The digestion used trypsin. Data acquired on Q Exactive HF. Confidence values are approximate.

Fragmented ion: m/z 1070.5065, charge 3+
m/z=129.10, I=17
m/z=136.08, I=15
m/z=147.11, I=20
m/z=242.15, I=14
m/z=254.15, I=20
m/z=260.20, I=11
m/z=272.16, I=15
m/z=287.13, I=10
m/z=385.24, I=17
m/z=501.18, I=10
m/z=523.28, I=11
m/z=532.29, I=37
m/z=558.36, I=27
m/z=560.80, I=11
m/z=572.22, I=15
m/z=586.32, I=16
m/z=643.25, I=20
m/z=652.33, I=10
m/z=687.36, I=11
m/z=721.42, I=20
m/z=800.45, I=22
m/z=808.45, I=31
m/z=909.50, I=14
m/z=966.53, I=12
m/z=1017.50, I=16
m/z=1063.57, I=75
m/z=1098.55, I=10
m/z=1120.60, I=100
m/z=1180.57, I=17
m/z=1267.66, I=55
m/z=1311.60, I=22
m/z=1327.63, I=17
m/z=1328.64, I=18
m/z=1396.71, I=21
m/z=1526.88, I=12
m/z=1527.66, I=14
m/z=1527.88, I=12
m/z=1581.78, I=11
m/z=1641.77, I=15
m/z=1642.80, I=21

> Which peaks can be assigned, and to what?
| m/z | ion |
|---|---|
| 1120.60 | y12+ |
| 1063.57 | y11+ |
| 1267.66 | y13+ |
| 532.29 | y11++ |
| 808.45 | y8+ |
| 558.36 | y6+ |
| 800.45 | b7+ |
| 1311.60 | b11+ |
| 1396.71 | y14+ |
| 721.42 | y7+ |
| 254.15 | internal-TLG-H2O |
| 147.11 | y1+ |
| 129.10 | y1-H2O+ |
| 1180.57 | b10+ |
| 586.32 | b5+ |
| 1017.50 | b9+ |
| 136.08 | imm. Y |
| 272.16 | internal-TLG |
| 1527.66 | b13+ |
| 909.50 | y9+ |
| 242.15 | internal-GAL |
| 966.53 | y10+ |
| 1581.78 | y16+ |
| 560.80 | y12++ |
| 523.28 | y11-H2O++ |
| 260.20 | y2+ |
| 687.36 | b6+ |
| 287.13 | internal-TGQ |

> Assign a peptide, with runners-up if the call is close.
KTNLETLGC(cam)YMSETGQEFGPGTSYGGALIK - 0.99

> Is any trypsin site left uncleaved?
Yes, 1: after K1.

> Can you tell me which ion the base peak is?
The peak at m/z 1120.60 is y12+: the last 12 residues (GPGTSYGGALIK), charge 1+.

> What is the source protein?
Endophilin-B1-like isoform X1 (LOC116304926, A0A6P8IU63, Actinia tenebrosa), residues 103 to 132.